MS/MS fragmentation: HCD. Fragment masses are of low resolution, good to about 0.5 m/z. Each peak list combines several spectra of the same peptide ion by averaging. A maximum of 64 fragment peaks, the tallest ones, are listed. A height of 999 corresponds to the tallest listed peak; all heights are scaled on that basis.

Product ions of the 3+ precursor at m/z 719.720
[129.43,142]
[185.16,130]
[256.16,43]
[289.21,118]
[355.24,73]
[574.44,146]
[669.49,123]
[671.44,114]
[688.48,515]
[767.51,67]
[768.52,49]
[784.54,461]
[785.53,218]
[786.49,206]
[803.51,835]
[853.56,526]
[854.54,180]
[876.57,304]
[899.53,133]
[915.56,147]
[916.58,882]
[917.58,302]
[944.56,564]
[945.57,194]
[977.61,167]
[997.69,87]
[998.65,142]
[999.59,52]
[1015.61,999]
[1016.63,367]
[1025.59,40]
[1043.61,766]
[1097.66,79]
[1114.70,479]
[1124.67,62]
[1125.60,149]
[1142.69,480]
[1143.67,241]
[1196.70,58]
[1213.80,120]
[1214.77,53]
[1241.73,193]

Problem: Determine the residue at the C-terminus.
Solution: Arginine, symbol R.

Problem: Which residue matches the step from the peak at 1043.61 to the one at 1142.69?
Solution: The step is 99.08; valine (V) has residue mass 99.07 and matches it.

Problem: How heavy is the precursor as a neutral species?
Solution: By the relation M = (m/z − 1.00728) × 3, M is 2156.138 Da.

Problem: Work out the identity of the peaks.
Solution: 289.21: y2, 574.44: y5, 669.49: b6, 671.44: y6-17, 688.48: y6, 767.51: b7-17, 784.54: b7, 785.53: b7 iso1, 803.51: y7, 899.53: y8-17, 916.58: y8, 917.58: y8 iso1, 944.56: b8 or y17^2+, 998.65: y9-17, 999.59: y9-17 iso1, 1015.61: y9, 1016.63: y9 iso1, 1025.59: b9-18, 1043.61: b9, 1097.66: y10-17, 1114.70: y10, 1124.67: b10-18, 1142.69: b10, 1143.67: b10 iso1, 1196.70: y11-17, 1213.80: y11, 1214.77: y11 iso1, 1241.73: b11

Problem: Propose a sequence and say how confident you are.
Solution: RLTLNADC[Carbamidomethyl]VVVLDNTALNR (confidence 99%)